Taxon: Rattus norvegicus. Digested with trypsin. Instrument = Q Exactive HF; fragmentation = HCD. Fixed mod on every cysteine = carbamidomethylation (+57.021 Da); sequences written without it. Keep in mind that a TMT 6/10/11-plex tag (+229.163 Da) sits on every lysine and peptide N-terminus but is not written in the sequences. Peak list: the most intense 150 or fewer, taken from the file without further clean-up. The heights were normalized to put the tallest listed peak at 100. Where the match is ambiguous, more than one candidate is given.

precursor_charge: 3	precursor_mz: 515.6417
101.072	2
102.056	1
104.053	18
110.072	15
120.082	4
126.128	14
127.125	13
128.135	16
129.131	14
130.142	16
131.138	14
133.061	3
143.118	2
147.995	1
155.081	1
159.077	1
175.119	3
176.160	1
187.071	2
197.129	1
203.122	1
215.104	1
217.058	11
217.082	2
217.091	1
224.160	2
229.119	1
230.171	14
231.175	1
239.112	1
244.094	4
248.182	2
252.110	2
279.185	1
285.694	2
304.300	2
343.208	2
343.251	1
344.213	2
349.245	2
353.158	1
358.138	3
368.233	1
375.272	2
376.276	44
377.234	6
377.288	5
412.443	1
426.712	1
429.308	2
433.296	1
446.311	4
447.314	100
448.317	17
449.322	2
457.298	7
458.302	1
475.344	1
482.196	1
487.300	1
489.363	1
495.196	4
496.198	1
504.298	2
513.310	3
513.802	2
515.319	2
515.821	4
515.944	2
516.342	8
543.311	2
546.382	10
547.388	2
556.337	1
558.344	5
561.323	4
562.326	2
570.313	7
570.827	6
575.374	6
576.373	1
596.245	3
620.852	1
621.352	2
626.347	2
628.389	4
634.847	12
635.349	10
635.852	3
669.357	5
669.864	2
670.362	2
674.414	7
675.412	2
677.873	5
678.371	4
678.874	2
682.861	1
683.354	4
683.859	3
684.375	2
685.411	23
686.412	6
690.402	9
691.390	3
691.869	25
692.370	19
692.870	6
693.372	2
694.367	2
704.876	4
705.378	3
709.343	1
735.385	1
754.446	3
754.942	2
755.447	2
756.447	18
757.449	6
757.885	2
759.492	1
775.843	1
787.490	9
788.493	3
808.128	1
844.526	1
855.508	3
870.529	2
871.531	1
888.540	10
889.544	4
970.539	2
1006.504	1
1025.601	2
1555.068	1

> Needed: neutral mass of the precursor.
The value is 1543.903 Da, the product of (m/z − 1.00728) and 3.

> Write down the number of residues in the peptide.
Residues: 10.

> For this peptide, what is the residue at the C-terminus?
Lysine, symbol K.

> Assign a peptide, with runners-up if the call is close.
NLLDAVDQAK (prob. 99%)

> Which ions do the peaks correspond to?
101.072 -> immonium Q, 126.128 -> tag reporter, 127.125 -> tag reporter, 128.135 -> tag reporter, 129.131 -> tag reporter, 130.142 -> tag reporter, 131.138 -> tag reporter, 159.077 -> internal DA-28, 187.071 -> internal DA, 215.104 -> internal VD, 224.160 -> y2(2+), 229.119 -> internal LD, 230.171 -> cleaved tag, 231.175 -> cleaved tag iso1, 244.094 -> internal DQ, 344.213 -> b1, 376.276 -> y1, 429.308 -> a2, 447.314 -> y2, 448.317 -> y2 iso1, 449.322 -> y2 iso2, 457.298 -> b2, 458.302 -> b2 iso1, 558.344 -> y3-17, 575.374 -> y3, 576.373 -> y3 iso1, 685.411 -> b4, 686.412 -> b4 iso1, 690.402 -> y4, 756.447 -> b5, 757.449 -> b5 iso1, 855.508 -> b6, 970.539 -> b7

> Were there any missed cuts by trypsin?
Count: 0.

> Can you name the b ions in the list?
b1, b2, b4, b5, b6 and b7.

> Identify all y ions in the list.
y1, y2, y3 and y4.

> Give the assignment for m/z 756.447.
The ion b5 accounts for m/z 756.447: the first 5 residues (NLLDA), charge 1+.